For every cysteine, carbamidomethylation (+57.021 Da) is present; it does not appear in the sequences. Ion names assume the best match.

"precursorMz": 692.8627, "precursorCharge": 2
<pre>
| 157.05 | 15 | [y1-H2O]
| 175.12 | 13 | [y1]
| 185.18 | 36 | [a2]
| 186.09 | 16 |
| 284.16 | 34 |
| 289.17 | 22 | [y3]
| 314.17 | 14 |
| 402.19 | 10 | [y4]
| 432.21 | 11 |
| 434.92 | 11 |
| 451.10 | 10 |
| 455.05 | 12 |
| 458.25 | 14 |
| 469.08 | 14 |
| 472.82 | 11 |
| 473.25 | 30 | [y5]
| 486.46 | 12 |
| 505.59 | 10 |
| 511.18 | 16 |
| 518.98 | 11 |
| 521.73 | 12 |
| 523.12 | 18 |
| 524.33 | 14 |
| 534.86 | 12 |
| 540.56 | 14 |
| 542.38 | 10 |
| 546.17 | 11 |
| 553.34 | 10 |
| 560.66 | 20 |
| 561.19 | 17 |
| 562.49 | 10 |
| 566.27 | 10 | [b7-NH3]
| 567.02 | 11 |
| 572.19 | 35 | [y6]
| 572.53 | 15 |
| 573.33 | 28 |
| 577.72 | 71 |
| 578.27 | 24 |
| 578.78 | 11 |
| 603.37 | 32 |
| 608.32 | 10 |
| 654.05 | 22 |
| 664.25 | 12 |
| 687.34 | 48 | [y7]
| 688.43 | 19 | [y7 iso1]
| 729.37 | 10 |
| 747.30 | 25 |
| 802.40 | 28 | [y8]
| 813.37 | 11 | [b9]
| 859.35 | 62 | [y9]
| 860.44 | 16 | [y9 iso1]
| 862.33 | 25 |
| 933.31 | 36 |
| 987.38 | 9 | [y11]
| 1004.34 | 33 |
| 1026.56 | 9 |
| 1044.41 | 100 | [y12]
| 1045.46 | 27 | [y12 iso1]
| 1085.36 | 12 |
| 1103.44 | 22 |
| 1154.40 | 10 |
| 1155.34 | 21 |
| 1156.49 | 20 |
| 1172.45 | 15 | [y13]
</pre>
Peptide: LVQGGAGDDVALGGR - 0.99
Precursor mass error: +0.1 ppm
Explained intensity: 39%
Taxon: Trichodesmium erythraeum
Specificity: one end was not made by the enzyme
Order not shown by the fragments: L1-V2, G5-A6

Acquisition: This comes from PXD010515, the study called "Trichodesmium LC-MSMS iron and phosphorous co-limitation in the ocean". The sample comes from Trichodesmium erythraeum IMS101. Sample details: strain: IMS101. The enzyme used for digestion was trypsin. Instrument of acquisition: Orbitrap Fusion. The fragment scans are low resolution (about ±0.5 m/z).